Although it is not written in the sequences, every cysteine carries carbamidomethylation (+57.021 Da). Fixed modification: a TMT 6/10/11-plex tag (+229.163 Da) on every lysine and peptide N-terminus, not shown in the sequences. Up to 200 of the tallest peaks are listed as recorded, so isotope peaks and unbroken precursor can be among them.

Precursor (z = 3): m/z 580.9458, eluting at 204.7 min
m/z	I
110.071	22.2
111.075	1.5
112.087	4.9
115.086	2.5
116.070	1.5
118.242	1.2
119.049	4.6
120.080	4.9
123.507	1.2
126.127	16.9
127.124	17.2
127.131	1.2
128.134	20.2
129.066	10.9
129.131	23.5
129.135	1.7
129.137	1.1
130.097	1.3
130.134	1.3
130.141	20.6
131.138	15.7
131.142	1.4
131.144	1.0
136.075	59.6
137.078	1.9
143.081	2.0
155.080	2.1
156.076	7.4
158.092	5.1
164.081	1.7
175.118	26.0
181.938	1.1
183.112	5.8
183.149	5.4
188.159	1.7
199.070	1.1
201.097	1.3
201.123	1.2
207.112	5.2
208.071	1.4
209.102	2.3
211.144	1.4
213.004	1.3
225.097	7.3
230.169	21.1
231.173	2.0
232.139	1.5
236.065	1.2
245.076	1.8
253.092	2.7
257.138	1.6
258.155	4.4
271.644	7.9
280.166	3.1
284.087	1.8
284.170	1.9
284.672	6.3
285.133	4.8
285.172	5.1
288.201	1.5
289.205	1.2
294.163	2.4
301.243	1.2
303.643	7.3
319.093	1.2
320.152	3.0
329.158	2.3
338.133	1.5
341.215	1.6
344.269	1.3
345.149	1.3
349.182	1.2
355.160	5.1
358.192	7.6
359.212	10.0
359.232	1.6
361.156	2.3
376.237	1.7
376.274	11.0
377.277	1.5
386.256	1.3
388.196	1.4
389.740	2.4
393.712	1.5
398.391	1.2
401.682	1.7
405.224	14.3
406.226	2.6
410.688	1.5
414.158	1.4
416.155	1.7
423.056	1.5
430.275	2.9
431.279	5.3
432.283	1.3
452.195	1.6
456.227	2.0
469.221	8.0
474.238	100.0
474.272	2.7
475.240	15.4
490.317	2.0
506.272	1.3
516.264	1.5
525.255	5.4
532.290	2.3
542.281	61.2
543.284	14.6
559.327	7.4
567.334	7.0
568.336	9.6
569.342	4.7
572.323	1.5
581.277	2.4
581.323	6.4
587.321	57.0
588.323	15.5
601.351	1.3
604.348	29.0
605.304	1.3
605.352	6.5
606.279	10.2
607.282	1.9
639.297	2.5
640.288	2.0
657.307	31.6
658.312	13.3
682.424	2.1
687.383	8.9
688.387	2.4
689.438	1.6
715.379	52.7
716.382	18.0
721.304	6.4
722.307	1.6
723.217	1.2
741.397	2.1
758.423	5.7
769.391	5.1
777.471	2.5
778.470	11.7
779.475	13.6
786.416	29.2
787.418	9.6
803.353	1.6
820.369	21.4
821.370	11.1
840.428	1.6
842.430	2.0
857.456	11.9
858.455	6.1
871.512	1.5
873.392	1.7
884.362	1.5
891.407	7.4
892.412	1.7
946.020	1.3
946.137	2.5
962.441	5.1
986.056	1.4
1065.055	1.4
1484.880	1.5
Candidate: EDLQAAYDHFM[Oxidation]R
Conf.: confident
Calculated mass: 1739.8140 Da | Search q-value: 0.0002 | From protein: Dynein gamma chain, flagellar outer arm (ODA2, Q39575) | Residues: 991-1002 | Protein's organism: Chlamydomonas reinhardtii | Precursor neutral mass: 1739.816 Da | Order not shown by the fragments: F10-M11
Annotation:
ion	m/z
immonium H	110.071
immonium H isotope	111.075
immonium R-NH3	112.087
internal-AA-CO	115.086
immonium F	120.080
tag reporter	126.127
tag reporter	127.124
tag reporter	127.131
tag reporter	128.134
tag reporter	129.131
tag reporter	129.135
tag reporter	129.137
tag reporter	130.134
tag reporter	130.141
tag reporter	131.138
tag reporter	131.142
tag reporter	131.144
immonium Y	136.075
immonium Y isotope	137.078
internal-AA	143.081
y1-NH3	158.092
y1	175.118
internal-DH-CO	225.097
intact tag	230.169
intact tag isotope	231.173
internal-DH	253.092
internal-HF-CO	257.138
y2-CH4SO	258.155
y4-CH4SO++	271.644
internal-HF	285.133
y4++	303.643
y5-CH4SO++	329.158
b1	359.212
y5++	361.156
y3-CH4SO	405.224
y3-CH4SO isotope	406.226
internal-YDH	416.155
y3-NH3	452.195
b2-H2O	456.227
y3	469.221
b2	474.238
b2 isotope	475.240
y4-CH4SO	542.281
y4-CH4SO isotope	543.284
a3	559.327
b3	587.321
b3 isotope	588.323
y4	606.279
y4 isotope	607.282
y5-CH4SO	657.307
y5-CH4SO isotope	658.312
a4	687.383
a4 isotope	688.387
b4	715.379
b4 isotope	716.382
y5	721.304
y5 isotope	722.307
a5	758.423
b5-NH3	769.391
b5	786.416
b5 isotope	787.418
y6-CH4SO	820.369
y6-CH4SO isotope	821.370
b6-NH3	840.428
b6	857.456
b6 isotope	858.455
y6	884.362
y7-CH4SO	891.407
y7-CH4SO isotope	892.412
y8-CH4SO	962.441

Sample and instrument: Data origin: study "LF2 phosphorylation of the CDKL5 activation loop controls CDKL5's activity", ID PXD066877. Organism(s): Chlamydomonas reinhardtii. Experimental condition: method: TMT 6-plex, Q Exactive Plus. Enzymatic digestion was performed using trypsin. The spectra were recorded with HCD fragmentation.